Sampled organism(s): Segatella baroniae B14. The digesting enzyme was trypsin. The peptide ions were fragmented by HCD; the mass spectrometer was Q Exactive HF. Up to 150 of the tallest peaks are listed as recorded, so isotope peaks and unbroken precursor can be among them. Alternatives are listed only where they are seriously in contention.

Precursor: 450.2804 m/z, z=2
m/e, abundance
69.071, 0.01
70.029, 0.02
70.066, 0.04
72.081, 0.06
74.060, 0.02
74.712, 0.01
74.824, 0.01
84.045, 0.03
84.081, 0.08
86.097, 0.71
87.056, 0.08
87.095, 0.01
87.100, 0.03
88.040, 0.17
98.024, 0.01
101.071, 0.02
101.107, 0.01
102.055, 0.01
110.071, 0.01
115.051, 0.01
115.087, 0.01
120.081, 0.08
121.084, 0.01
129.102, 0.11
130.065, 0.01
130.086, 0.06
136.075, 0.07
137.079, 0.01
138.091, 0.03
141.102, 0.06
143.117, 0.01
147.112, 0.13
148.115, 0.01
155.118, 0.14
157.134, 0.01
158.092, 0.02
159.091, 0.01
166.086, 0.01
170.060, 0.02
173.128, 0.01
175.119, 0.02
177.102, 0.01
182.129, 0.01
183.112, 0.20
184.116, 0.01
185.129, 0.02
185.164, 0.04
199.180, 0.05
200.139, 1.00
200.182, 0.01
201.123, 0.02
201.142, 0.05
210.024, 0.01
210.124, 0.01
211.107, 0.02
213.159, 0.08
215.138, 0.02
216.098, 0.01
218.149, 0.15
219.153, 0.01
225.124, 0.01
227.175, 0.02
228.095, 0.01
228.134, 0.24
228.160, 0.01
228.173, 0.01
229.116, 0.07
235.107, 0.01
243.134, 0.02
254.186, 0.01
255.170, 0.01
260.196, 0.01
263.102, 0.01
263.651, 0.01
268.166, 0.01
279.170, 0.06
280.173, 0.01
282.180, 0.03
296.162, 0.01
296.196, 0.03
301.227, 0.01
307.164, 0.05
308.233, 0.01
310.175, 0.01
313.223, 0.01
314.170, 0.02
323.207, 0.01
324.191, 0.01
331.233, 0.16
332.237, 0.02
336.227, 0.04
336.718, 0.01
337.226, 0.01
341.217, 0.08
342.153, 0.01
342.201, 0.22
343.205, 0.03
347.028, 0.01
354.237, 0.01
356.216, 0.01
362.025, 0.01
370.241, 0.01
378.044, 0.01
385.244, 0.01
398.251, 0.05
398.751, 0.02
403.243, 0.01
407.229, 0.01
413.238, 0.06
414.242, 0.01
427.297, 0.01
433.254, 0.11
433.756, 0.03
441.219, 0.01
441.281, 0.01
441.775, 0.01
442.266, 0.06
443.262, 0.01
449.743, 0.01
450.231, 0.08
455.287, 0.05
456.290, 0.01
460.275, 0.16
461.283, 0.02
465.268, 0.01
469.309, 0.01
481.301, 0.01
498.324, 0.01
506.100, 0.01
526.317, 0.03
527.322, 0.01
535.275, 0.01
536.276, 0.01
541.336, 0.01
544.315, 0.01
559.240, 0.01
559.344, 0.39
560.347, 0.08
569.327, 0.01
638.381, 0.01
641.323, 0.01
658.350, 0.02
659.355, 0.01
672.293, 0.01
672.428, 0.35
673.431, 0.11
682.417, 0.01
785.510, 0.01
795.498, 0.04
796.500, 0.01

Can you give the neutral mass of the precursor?
M = (m/z − 1.00728) × 2 = 898.546 Da.

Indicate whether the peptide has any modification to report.
No.

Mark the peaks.
147.112 is y1, 218.149 is y2, 331.233 is y3, 460.275 is y4, 559.344 is y5, 672.428 is y6, 336.718 is y6++, 785.510 is y7, 228.134 is b2, 341.217 is b3, 569.327 is b5, 682.417 is b6, 129.102 is y1-H2O, 130.086 is y1-NH3, 201.123 is y2-NH3, 442.266 is y4-H2O, 541.336 is y5-H2O, 210.124 is b2-H2O, 211.107 is b2-NH3, 323.207 is b3-H2O, 324.191 is b3-NH3, 87.056 is a1, 200.139 is a2, 313.223 is a3, 157.134 is int LA-CO, 185.129 is int LA, 185.164 is int IV-CO, 199.180 is int LI-CO, 213.159 is int IV, 215.138 is int EL-CO, 225.124 is int EL-H2O, 227.175 is int LI, 229.116 is int VE, 243.134 is int EL, 296.162 is int ELA-H2O, 314.170 is int ELA, 342.201 is int IVE, 413.238 is int VELA, 455.287 is int LIVE, 72.081 is imm(V), 84.045 is imm(E-H2O), 84.081 is imm(K-NH3), 86.097 is imm(L/I), 101.107 is imm(K), 102.055 is imm(E), 87.100 is imm(L/I) isotope, 148.115 is y1 isotope, 200.182 is int LI-CO isotope, 201.142 is a2 isotope, 219.153 is y2 isotope, 332.237 is y3 isotope, 343.205 is int IVE isotope, 414.242 is int VELA isotope, 456.290 is int LIVE isotope, 461.283 is y4 isotope, 560.347 is y5 isotope, 673.431 is y6 isotope

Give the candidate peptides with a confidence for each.
NLIVELAK
ID confidence: 99%

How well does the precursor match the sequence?
A theoretical m/z of 450.2817 puts the error at -2.8 ppm.

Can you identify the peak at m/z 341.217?
m/z 341.217, ion b3, the first 3 residues (NLI), charge 1+.

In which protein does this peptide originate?
Aminotransferase (PBR_1101, D8E011), residues 301 to 308.